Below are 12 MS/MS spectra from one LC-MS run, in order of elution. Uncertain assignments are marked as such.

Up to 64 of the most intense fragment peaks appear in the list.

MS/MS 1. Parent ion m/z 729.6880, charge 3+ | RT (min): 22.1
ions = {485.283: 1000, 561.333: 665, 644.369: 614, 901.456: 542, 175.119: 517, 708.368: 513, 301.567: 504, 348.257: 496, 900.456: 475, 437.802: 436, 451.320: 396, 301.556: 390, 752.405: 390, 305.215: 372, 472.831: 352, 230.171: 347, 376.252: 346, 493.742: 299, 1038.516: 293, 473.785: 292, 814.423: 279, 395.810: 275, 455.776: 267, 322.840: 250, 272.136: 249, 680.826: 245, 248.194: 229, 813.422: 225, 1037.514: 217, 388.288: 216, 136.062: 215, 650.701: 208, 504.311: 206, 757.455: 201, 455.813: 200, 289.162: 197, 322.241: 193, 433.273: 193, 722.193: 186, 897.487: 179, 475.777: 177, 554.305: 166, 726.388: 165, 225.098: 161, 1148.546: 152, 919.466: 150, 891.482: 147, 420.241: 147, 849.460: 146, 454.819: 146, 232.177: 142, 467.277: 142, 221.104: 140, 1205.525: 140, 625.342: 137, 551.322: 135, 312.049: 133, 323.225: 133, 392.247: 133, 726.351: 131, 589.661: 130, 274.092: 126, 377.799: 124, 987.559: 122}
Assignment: [+304.2071]-AGAGM[+15.9949]ITQHSSTAS[+79.9663]PVNR with an M+2 precursor, highly likely
Chemical formula: C80[13C]7H147N26[15N]2O33PS | Theoretical neutral mass: 2184.0319 Da | Intensity explained: 47% | Protein's organism: Mus musculus | Residues the ladder does not order: I6-S14, P15-V16
Peaks accounted for:
175.119: y1
272.136: y2-NH3
289.162: y2
305.215: tag ion
348.257: a1
376.252: b1
433.273: b2
485.283: y4
504.311: b3
554.305: y5-H3PO4
561.333: b4
625.342: y6-H3PO4
644.369: b5-CH4SO
708.368: b5
726.388: y7-H3PO4
757.455: b6-CH4SO
813.422: y8-H3PO4
814.423: y8-H3PO4+i
900.456: y9-H3PO4
901.456: y9-H3PO4+i
1037.514: y10-H3PO4
1038.516: y10-H3PO4+i

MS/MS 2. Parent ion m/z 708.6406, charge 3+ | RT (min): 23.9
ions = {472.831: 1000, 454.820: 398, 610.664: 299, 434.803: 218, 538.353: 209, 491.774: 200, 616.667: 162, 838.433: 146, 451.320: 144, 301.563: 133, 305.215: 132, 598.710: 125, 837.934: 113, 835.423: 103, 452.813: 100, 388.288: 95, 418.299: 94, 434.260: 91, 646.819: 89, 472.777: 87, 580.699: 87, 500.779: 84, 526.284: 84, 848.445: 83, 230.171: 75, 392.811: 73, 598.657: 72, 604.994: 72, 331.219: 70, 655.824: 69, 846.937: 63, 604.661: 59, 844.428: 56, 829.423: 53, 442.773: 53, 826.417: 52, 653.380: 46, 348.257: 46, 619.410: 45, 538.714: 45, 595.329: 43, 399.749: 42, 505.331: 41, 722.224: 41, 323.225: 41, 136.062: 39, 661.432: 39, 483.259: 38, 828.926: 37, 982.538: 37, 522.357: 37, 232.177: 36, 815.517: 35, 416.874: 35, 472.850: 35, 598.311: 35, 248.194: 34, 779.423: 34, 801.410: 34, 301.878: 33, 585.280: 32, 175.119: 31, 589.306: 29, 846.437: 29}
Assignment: no reliable match

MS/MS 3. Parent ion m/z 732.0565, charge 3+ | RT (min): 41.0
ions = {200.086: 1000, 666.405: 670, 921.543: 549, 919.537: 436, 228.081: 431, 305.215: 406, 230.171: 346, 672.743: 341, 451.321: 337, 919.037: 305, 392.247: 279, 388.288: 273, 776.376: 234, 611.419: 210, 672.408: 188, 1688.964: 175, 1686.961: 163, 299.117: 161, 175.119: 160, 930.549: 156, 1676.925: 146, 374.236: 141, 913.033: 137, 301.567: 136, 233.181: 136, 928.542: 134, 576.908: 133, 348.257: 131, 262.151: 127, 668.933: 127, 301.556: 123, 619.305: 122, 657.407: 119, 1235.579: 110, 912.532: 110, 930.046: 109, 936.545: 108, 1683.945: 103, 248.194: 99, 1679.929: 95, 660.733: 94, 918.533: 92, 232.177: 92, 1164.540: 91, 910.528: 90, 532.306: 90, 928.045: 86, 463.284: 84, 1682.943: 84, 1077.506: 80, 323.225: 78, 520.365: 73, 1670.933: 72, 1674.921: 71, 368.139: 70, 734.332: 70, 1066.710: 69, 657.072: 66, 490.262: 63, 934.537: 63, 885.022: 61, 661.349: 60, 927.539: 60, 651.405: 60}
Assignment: [+304.2071]-SAS[+79.9663]EDS[+79.9663]IRK[+304.2071]K[+304.2071] with an M+1 precursor, almost certain
Chemical formula: C69[13C]21H158N18[15N]6O33P2 | Theoretical neutral mass: 2192.1425 Da | Intensity explained: 19% | Protein's organism: Mus musculus | Residues the ladder does not order: S3-S6, R8-K9
Peaks accounted for:
305.215: tag ion
392.247: b1
451.321: y1
463.284: b2
520.365: y3²⁺
532.306: b3-H3PO4
576.908: y4²⁺
611.419: y5-H3PO4²⁺
651.405: y5-H2O²⁺
661.349: b4-H3PO4
668.933: y6-H3PO4²⁺
776.376: b5-H3PO4

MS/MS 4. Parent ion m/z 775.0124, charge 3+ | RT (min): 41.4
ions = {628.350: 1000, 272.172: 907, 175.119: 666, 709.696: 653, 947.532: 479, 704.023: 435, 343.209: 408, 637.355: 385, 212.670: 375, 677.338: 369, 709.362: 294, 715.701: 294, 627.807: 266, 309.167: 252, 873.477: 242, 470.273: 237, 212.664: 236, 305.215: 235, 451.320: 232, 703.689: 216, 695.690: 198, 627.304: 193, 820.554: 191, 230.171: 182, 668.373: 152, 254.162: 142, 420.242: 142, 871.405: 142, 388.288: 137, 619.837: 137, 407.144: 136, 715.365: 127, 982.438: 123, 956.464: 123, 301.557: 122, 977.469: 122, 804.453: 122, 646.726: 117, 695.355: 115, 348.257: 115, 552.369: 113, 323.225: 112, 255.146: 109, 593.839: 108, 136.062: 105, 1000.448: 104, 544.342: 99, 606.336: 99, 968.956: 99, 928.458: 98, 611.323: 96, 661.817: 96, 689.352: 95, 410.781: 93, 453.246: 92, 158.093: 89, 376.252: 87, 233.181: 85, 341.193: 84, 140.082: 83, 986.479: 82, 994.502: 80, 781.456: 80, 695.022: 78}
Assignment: [+304.2071]-DRVES[+79.9663]PREWGGTES[+79.9663]PR with an M+1 precursor, highly likely
Chemical formula: C85[13C]7H147N27[15N]2O37P2 | Theoretical neutral mass: 2321.0163 Da | Intensity explained: 26% | Protein's organism: Mus musculus | Residues the ladder does not order: R2-E4, S5-S14
Peaks accounted for:
158.093: y1-NH3
175.119: y1
254.162: y2-H2O
255.146: y2-NH3
272.172: y2
305.215: tag ion
341.193: y3-H3PO4
420.242: b1
627.304: y11-H3PO4²⁺
627.807: y11-H3PO4²⁺+i
804.453: b4
871.405: y8-H3PO4
873.477: b5-H3PO4
1000.448: y9-H3PO4

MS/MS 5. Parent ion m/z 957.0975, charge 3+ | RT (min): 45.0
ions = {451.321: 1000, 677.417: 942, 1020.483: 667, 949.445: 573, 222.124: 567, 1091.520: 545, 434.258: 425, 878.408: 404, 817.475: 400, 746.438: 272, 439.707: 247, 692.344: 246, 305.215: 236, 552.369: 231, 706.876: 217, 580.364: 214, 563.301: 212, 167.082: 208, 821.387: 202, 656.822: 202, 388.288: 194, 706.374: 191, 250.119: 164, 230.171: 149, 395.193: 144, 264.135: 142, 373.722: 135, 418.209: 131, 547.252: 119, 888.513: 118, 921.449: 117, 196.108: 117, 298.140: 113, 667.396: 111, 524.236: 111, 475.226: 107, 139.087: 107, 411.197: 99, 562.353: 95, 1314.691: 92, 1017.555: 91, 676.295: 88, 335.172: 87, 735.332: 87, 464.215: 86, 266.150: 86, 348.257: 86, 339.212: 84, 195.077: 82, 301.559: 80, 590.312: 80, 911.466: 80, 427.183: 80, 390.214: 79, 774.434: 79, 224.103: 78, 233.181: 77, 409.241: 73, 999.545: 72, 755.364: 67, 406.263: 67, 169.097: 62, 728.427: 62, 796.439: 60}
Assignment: [+304.2071]-EEEEGAAATS[+79.9663]PPAEEAAS[+79.9663]PEK[+304.2071] with an M+1 precursor, highly likely
Chemical formula: C102[13C]14H186N24[15N]4O51P2 | Theoretical neutral mass: 2867.2648 Da | Intensity explained: 67% | Protein's organism: Mus musculus | Residues the ladder does not order: T9-S10, P11-S18
Peaks accounted for:
169.097: int(PA)
266.150: int(PPA)
298.140: int(PAE)
305.215: tag ion
339.212: y3²⁺
373.722: y4-H3PO4²⁺
395.193: int(PPAE)
406.263: a1
409.241: y5-H3PO4²⁺
427.183: int(PAEE)
434.258: b1
451.321: y1
524.236: int(PPAEE)
562.353: y2-H2O
563.301: b2
580.364: y2
677.417: y3
692.344: b3
706.374: y11-H3PO4²⁺
706.876: y11-H3PO4²⁺+i
746.438: y4-H3PO4
755.364: y11²⁺
817.475: y5-H3PO4
821.387: b4
878.408: b5
888.513: y6-H3PO4
921.449: a6
949.445: b6
1017.555: y7-H3PO4
1020.483: b7
1091.520: b8
1314.691: y10-H3PO4

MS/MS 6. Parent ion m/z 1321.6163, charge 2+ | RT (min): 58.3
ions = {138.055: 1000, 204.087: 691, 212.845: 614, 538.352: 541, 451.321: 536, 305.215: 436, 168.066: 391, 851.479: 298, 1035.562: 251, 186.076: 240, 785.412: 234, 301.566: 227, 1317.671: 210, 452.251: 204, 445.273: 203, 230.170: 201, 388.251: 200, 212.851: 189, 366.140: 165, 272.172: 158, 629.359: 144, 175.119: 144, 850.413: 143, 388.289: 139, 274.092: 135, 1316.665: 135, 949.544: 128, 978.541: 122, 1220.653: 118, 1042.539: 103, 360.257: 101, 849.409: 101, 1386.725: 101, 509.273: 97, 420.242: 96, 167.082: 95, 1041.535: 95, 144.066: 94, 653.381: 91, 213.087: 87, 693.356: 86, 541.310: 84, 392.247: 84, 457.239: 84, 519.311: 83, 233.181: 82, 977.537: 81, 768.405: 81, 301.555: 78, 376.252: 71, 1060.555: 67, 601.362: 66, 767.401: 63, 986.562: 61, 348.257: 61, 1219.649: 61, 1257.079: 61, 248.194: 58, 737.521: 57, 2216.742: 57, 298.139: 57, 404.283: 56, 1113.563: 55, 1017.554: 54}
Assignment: [+304.2071]-M[+15.9949]GPSSS[+79.9663]PIPS[+79.9663]PSPSPTDSK[+304.2071] with an M+2 precursor, about even / [+304.2071]-M[+15.9949]GPSS[+79.9663]SPIPS[+79.9663]PSPSPTDSK[+304.2071] with an M+2 precursor, less likely / [+304.2071]-M[+15.9949]GPSSS[+79.9663]PIPSPS[+79.9663]PSPTDSK[+304.2071] with an M+2 precursor, less likely
The doubt is over which residue is modified.
Protein's organism: Mus musculus
Peaks accounted for for the leading candidate:
305.215: tag ion
445.273: b2-CH4SO
451.321: y1
452.251: b1
509.273: b2
538.352: y2
629.359: b4-CH4SO
653.381: y3
693.356: b4
849.409: b6-H3PO4
850.413: b6-H3PO4+i
851.479: y5
1017.554: y7-H2O
1035.562: y7
1219.649: y9
1220.653: y9+i

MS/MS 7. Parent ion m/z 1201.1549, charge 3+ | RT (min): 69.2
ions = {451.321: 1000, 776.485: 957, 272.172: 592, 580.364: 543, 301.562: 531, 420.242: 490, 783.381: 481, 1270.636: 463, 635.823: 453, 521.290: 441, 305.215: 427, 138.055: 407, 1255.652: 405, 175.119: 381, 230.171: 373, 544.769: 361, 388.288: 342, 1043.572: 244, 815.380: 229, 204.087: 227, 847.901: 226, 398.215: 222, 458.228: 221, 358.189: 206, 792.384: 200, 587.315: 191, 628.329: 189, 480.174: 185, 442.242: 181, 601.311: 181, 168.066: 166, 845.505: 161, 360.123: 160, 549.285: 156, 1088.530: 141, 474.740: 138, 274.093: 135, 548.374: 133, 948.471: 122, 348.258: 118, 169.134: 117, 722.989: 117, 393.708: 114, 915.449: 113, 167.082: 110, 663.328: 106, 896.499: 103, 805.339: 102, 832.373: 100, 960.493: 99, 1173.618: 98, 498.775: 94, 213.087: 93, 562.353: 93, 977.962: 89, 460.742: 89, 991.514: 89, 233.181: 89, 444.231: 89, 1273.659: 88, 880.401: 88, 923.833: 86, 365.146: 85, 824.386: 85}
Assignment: [+304.2071]-DENERAS[+79.9663]LS[+79.9663]PM[+15.9949]DEPVPDS[+79.9663]ES[+79.9663]PVEK[+304.2071], highly likely
Chemical formula: C125[13C]14H227N31[15N]4O65P4S | Theoretical neutral mass: 3600.4556 Da | Intensity explained: 36% | Protein's organism: Mus musculus | Residues the ladder does not order: E4-R5, A6-S20, P21-V22
Peaks accounted for:
305.215: tag ion
360.123: int(PM[+15.9949]D)
420.242: b1
451.321: y1
474.740: b5²⁺
521.290: a2
544.769: b7-H3PO4²⁺
549.285: b2
562.353: y2-H2O
580.364: y2
601.311: b8-H3PO4²⁺
663.328: b3
776.485: y4
845.505: y5-H3PO4
948.471: b5
1088.530: b7-H3PO4

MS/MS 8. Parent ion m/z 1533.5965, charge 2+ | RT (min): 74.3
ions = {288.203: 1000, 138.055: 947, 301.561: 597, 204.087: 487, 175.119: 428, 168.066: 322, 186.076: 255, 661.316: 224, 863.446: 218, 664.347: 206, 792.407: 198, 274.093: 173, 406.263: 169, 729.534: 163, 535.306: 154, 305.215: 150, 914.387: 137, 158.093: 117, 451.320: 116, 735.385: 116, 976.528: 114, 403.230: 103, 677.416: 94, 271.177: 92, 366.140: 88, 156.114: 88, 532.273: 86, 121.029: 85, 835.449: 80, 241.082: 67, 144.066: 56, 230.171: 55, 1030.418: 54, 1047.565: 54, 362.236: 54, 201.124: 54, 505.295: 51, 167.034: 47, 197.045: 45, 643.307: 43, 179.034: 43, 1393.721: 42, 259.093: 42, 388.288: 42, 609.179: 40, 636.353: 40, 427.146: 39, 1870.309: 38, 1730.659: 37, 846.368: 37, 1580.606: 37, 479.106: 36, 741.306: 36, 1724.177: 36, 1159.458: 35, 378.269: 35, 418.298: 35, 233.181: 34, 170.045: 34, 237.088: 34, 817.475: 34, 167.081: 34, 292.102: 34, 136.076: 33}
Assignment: [+304.2071]-TEEAGALAQ[+0.9840]DEY[+79.9663]EEDS[+79.9663]SDEEDIR, about even / [+304.2071]-TEEAGALAQDEY[+79.9663]EEDS[+79.9663]SDEEDIR with an M+1 precursor, less likely / [+304.2071]-TEEAGALAQDEYEEDS[+79.9663]S[+79.9663]DEEDIR with an M+1 precursor, less likely / [+304.2071]-TEEAGALAQDEY[+79.9663]EEDSS[+79.9663]DEEDIR with an M+1 precursor, less likely
Protein's organism: Mus musculus
Peaks accounted for for the leading candidate:
136.076: imm. Y
158.093: y1-NH3
175.119: y1
241.082: int(EE-H2O)
259.093: int(EE)
271.177: y2-NH3
288.203: y2
305.215: tag ion
378.269: a1
403.230: y3
406.263: b1
532.273: y4
535.306: b2
636.353: a3
643.307: y5-H2O
661.316: y5
664.347: b3
735.385: b4
792.407: b5
835.449: a6
863.446: b6
976.528: b7
1047.565: b8

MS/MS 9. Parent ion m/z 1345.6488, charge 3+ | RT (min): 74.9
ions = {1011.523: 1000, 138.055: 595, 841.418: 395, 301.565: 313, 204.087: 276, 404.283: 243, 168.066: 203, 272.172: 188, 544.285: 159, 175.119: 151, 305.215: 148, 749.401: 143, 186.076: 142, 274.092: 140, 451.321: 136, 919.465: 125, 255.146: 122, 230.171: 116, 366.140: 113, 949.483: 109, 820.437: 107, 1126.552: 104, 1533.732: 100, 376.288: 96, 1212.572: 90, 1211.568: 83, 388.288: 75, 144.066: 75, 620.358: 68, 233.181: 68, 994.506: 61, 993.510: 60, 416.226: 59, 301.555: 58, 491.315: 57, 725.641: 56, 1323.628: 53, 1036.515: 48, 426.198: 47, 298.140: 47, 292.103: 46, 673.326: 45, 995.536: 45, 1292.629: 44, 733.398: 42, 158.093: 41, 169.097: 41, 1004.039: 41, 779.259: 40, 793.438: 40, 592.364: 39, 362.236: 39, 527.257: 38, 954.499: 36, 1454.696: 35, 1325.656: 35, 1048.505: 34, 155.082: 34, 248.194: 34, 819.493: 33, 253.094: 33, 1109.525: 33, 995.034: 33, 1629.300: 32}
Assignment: [+304.2071]-VSEEAESQQWDTSK[+304.2071]GDQVS[+79.9663]QN[+0.9840]GLPAEQGSPR with an M+1 precursor, highly likely
Chemical formula: C153[13C]14H264N43[15N]4O66P | Theoretical neutral mass: 4032.8835 Da | Intensity explained: 54% | Protein's organism: Mus musculus | Residues the ladder does not order: W10-Q20, P24-A25, G28-S29
Peaks accounted for:
158.093: y1-NH3
169.097: int(PA)
175.119: y1
255.146: y2-NH3
272.172: y2
298.140: int(PAE)
305.215: tag ion
376.288: a1
404.283: b1
416.226: y4
426.198: int(PAEQ)
491.315: b2
527.257: y5-NH3
544.285: y5
592.364: a3
620.358: b3
673.326: y6
749.401: b4
820.437: b5
841.418: y8
949.483: b6
954.499: y9
993.510: y10-H2O
994.506: y10-NH3
1011.523: y10
1036.515: b7
1109.525: y11-NH3
1126.552: y11
1212.572: y20-NH3²⁺
1292.629: b9
1323.628: y13-H3PO4

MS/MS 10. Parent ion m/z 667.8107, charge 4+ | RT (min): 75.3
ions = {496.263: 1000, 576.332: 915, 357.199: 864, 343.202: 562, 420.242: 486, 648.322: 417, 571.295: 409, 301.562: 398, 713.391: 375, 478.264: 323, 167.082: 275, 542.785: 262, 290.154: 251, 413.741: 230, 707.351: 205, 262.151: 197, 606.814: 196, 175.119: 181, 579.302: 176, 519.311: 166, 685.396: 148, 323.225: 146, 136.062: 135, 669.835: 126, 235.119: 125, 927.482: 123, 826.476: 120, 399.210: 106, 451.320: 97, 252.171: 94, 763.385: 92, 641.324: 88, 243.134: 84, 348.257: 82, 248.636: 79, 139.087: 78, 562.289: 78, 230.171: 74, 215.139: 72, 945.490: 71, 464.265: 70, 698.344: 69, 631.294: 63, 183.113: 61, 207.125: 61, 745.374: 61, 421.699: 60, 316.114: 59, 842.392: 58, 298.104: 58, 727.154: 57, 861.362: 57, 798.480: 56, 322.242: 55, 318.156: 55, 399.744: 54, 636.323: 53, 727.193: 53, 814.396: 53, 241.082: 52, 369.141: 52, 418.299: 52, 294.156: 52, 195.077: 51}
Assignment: [+304.2071]-DVGHLEEGASGGLLS[+79.9663]PST[+79.9663]PHSR with an M+1 precursor, more likely than not / [+304.2071]-DVGHLEEGAS[+79.9663]GGLLSPST[+79.9663]PHSR with an M+1 precursor, less likely
The doubt is over which residue is modified.
Protein's organism: Mus musculus
Peaks accounted for for the leading candidate:
175.119: y1
207.125: int(PH-CO)
215.139: int(LE-CO)
235.119: int(PH)
243.134: int(LE)
248.636: y4²⁺
262.151: y2
290.154: y5-H3PO4²⁺
294.156: int(VGH)
298.104: int(EEG-H2O)
316.114: int(EEG)
357.199: b4²⁺
399.210: y3
413.741: b5²⁺
420.242: b1
478.264: b6²⁺
496.263: y4
519.311: b2
542.785: b7²⁺
562.289: b8-H2O²⁺
571.295: b8²⁺
576.332: b3
579.302: y5-H3PO4
606.814: b9²⁺
641.324: b10-H2O²⁺
669.835: b11-H2O²⁺
685.396: a4
698.344: b12-H2O²⁺
707.351: b12²⁺
713.391: b4
763.385: y7-H3PO4
798.480: a5
826.476: b5
861.362: y7

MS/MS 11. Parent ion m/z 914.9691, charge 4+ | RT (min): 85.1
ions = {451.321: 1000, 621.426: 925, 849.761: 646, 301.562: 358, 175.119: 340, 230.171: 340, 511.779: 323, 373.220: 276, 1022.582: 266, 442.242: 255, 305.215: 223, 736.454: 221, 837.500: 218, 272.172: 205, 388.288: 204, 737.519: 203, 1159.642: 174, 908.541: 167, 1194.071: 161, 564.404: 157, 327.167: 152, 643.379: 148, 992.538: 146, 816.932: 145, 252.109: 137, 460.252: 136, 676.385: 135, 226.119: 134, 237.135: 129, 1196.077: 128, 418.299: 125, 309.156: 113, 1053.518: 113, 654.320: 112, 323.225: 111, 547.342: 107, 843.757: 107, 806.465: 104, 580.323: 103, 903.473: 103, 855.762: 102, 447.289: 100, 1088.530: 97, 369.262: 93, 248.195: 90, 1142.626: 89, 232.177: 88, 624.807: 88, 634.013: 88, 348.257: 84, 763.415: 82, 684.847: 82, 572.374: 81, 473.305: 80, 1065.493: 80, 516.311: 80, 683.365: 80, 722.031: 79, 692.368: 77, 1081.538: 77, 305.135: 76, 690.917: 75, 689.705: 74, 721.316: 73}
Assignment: [+304.2071]-K[+304.2071]SS[+79.9663]SS[+79.9663]VHLM[+15.9949]EPQTTVVHNATDGIK[+304.2071] with an M+2 precursor, less likely / [+304.2071]-K[+304.2071]SS[+79.9663]S[+79.9663]SVHLM[+15.9949]EPQTTVVHNATDGIK[+304.2071] with an M+2 precursor, less likely / [+304.2071]-K[+304.2071]S[+79.9663]SSS[+79.9663]VHLM[+15.9949]EPQTTVVHNATDGIK[+304.2071] with an M+2 precursor, less likely / [+304.2071]-K[+304.2071]S[+79.9663]SS[+79.9663]SVHLM[+15.9949]EPQTTVVHNATDGIK[+304.2071] with an M+2 precursor, less likely
The doubt is over which residue is modified.
Protein's organism: Mus musculus
Peaks accounted for for the leading candidate:
305.215: tag ion
309.156: int(PQT-H2O)
327.167: int(PQT)
369.262: b1²⁺
447.289: b3-H3PO4²⁺
451.321: y1
564.404: y2
580.323: y8²⁺
621.426: y3
692.368: b7-H3PO4²⁺
736.454: y4
737.519: b1
837.500: y5
908.541: y6
1022.582: y7
1159.642: y8

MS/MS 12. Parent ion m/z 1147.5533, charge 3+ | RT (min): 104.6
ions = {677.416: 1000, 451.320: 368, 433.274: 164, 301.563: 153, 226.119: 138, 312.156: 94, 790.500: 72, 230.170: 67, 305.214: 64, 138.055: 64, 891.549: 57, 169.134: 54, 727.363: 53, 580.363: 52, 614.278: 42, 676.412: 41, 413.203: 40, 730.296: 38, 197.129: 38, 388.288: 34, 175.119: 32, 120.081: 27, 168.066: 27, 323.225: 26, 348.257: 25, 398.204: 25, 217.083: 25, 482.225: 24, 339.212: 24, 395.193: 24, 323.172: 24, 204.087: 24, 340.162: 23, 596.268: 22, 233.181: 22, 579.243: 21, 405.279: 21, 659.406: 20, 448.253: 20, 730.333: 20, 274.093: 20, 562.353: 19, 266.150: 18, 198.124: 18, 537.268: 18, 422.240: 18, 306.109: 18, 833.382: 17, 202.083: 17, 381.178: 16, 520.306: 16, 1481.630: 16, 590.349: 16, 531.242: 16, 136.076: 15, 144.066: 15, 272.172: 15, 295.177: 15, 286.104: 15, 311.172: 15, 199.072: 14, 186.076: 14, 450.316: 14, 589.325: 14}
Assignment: [+304.2071]-QSSM[+15.9949]DSEGNFNPQPVDTS[+79.9663]NITIPEK[+304.2071] with an M+1 precursor, less likely / [+304.2071]-QSS[+79.9663]M[+15.9949]DSEGNFNPQPVDTSNITIPEK[+304.2071] with an M+1 precursor, less likely / [+304.2071]-QSSM[+15.9949]DSEGNFNPQPVDT[+79.9663]SNITIPEK[+304.2071] with an M+1 precursor, less likely / [+304.2071]-QSSM[+15.9949]DS[+79.9663]EGNFNPQPVDTSNITIPEK[+304.2071] with an M+1 precursor, less likely
The doubt is over which residue is modified.
Protein's organism: Mus musculus
Peaks accounted for for the leading candidate:
120.081: imm. F
169.134: int(PV-CO)
197.129: int(PV)
198.124: int(PQ-CO)
199.072: int(SE-H2O)
217.083: int(SE)
226.119: int(PQ)
305.214: tag ion
312.156: int(PVD)
323.172: int(PQP)
339.212: y3²⁺
340.162: int(NPQ)
405.279: a1
413.203: int(PVDT)
422.240: int(PQPV)
433.274: b1
451.320: y1
520.306: b2
537.268: int(PQPVD)
562.353: y2-H2O
580.363: y2
589.325: b3-H2O
659.406: y3-H2O
677.416: y3
790.500: y4
891.549: y5

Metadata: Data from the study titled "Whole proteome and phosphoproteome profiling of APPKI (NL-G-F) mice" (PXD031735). Species sampled: Mus musculus. The sample: material: brain. enzyme=trypsin. Instrument: Q Exactive HF (fragmentation by HCD).